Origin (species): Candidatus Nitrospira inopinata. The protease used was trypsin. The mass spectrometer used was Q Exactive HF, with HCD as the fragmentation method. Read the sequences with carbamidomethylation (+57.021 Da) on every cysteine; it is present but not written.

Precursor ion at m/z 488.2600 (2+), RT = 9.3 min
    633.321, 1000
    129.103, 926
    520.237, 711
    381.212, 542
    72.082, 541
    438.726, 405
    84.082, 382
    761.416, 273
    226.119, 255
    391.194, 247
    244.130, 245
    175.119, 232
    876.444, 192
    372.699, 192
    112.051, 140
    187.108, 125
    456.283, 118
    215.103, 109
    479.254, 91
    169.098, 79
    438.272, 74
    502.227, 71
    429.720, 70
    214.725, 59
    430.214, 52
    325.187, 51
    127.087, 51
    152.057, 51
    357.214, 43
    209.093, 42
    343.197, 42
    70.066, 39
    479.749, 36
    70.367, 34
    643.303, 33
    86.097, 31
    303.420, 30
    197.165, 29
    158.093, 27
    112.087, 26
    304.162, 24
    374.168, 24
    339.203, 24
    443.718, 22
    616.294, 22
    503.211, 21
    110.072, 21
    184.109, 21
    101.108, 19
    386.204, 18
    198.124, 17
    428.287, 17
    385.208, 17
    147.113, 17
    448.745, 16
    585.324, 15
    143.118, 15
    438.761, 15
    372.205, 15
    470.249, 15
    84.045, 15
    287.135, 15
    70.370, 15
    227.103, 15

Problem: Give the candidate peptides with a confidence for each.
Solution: VDKLESER 99%

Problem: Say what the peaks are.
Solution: V immonium (72.082), E-H2O immonium (84.045), K-NH3 immonium (84.082), L/I immonium (86.097), K immonium (101.108), R-NH3 immonium (112.087), y1-NH3 (158.093), y1 (175.119), a2 (187.108), b2 (215.103), int DK (244.130), y2-NH3 (287.135), y2 (304.162), b3-H2O (325.187), b3 (343.197), int DKL (357.214), y6-H2O(2+) (372.205), y6-NH3(2+) (372.699), y3-NH3 (374.168), y6(2+) (381.212), y3 (391.194), a4 (428.287), y7-H2O(2+) (429.720), y7-NH3(2+) (430.214), b4-H2O (438.272), y7(2+) (438.726), b4 (456.283), precursor-H2O(2+) (479.254), precursor-NH3(2+) (479.749), y4-H2O (502.227), y4-NH3 (503.211), y4 (520.237), b5 (585.324), y5-NH3 (616.294), y5 (633.321), y6 (761.416), y7 (876.444)

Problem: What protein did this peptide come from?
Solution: Hydroxylamine dehydrogenase (hao, A0A0S4KTM8), residues 520 to 527.